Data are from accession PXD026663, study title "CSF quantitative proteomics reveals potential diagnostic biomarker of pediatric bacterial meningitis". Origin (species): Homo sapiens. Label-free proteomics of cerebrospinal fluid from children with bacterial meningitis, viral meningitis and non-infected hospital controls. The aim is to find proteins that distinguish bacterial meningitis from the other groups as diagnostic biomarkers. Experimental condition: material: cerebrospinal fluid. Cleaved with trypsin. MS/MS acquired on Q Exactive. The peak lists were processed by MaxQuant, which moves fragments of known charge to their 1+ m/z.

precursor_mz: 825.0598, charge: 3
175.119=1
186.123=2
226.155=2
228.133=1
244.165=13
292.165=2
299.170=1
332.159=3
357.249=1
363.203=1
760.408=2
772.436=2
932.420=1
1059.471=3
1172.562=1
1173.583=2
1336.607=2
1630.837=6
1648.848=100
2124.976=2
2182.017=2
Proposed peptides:
* YKAAFTEC(+57.02)C(+57.02)QAADK(+57.02)AAC(+57.02)LLPK (confidence 20%)
* YKAAFTE(+57.02)C(+57.02)C(+57.02)QAADKAAC(+57.02)LLPK (confidence 10%)
* YKAAFTEC(+57.02)C(+57.02)QAAD(+57.02)KAAC(+57.02)LLPK (confidence 5%)
Measured neutral mass: 2472.158 Da
Peak labels (top candidate):
175.119=1 = n/a
186.123=2 = n/a
226.155=2 = y2-18
228.133=1 = n/a
244.165=13 = y2
292.165=2 = b2
299.170=1 = n/a
332.159=3 = n/a
357.249=1 = y3
363.203=1 = b3
760.408=2 = n/a
772.436=2 = y7
932.420=1 = n/a
1059.471=3 = n/a
1172.562=1 = n/a
1173.583=2 = n/a
1336.607=2 = n/a
1630.837=6 = n/a
1648.848=100 = n/a
2124.976=2 = n/a
2182.017=2 = y19